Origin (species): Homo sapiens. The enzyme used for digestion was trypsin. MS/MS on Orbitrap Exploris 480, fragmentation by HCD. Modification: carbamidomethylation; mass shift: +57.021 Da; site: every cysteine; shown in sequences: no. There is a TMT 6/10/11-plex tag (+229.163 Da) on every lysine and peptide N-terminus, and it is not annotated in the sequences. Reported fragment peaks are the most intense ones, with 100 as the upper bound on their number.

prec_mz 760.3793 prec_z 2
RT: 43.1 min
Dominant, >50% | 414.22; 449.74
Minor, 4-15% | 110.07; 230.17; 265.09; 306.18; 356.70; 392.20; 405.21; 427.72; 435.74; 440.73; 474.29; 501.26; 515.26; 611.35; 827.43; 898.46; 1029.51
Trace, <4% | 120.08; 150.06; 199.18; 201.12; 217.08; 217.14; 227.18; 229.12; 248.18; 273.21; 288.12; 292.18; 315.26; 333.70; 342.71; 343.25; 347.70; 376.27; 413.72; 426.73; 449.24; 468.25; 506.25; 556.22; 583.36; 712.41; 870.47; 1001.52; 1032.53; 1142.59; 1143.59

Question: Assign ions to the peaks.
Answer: 150.06 y1 +M, 265.09 y2 +D, 343.25 b1 +I, 474.29 b2 +M, 611.35 b3 +H, 827.43 b5 +TD, 414.22 b5^2, 898.46 b6 +A, 449.74 b6^2, 1029.51 b7 +M, 515.26 b7^2, 1142.59 b8 +I, 405.21 b5-H2O^2, 440.73 b6-H2O^2, 506.25 b7-H2O^2, 315.26 a1, 583.36 a3, 870.47 a6, 199.18 int. II-CO, 201.12 int. ID-CO, 217.08 int. TD, 227.18 int. II, 229.12 int. ID, 288.12 int. TDA, 110.07 imm. H, 230.17 whole tag, 1143.59 b8 M+1

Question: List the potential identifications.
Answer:
- IMHTDAMIIDM: 0.99

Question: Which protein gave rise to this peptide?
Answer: Retinol-binding protein 3 (RBP3, P10745), residues 1071 to 1081.

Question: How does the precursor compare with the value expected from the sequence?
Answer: -0.5 ppm, based on a calculated m/z of 760.3796.